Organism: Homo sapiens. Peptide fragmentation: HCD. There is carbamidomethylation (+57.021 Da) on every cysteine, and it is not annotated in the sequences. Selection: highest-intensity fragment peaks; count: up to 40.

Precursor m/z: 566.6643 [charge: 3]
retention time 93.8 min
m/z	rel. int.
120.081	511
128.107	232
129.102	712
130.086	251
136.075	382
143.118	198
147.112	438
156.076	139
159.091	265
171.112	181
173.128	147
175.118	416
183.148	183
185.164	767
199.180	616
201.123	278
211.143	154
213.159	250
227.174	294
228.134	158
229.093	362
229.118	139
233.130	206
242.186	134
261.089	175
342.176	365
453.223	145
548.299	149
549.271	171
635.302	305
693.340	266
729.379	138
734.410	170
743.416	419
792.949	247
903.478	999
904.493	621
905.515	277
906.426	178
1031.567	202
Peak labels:
y1 +K 147.112
y7 693.340
y9 +PI 903.478
y10 +K 1031.567
y14^2 743.416
y15^2 +V 792.949
b2 +IV 213.159
y1-18 129.102
y1-17 130.086
y14-18^2 734.410
a2 185.164
int(NNL) 342.176
Possible sequences:
1. IVNNLLKPISVEGSSK	90%
Modified residues: none
Elemental formula: C75H132N20O24
Theoretical neutral mass: 1696.9723 Da
Share of listed intensity explained: 42%
Cleavages seen: 6 of 15
Protein match: Calcyclin-binding protein (CACYBP, Q9HB71)
Observed mass: 1696.971 Da